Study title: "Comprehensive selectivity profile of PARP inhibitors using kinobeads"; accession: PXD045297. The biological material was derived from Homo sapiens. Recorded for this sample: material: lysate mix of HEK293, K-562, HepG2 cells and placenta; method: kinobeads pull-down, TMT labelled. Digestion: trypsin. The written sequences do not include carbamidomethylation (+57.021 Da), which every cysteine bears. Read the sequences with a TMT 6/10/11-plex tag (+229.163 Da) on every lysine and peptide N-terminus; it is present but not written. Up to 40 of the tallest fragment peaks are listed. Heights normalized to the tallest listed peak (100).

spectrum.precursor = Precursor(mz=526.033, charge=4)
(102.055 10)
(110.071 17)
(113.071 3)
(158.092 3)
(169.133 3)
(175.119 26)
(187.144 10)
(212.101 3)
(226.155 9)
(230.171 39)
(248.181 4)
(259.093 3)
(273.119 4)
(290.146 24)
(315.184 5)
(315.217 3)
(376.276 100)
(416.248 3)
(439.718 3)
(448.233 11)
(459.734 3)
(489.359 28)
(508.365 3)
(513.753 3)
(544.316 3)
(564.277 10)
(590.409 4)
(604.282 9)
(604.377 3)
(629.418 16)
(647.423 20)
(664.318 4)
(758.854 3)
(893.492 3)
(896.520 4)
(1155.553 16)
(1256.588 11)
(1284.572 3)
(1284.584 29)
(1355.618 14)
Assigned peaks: y1 +K 376.276; y2 +I 489.359; y3 +T 590.409; y4 +G 647.423; b5^2+ 448.233; b6^2+ +M 513.753; b7 +E 1155.553; b8 +E 1284.584; b9 +A 1355.618; y4-H2O 629.418; y4-H2O^2+ 315.217; b5-NH3^2+ 439.718; a8 1256.588; EE internal 259.093; Imm-E 102.055; Imm-H 110.071; cleaved tag 230.171
Top hit: ERHNEMEEAVGTIK [99%]
Mods: only the fixed ones | Elemental formula: C83[13C]8H151N23[15N]2O29S | Bonds covered: 9 of 13 | Protein match: Serine/threonine-protein kinase MRCK beta (CDC42BPB, Q9Y5S2) | Location: 746-759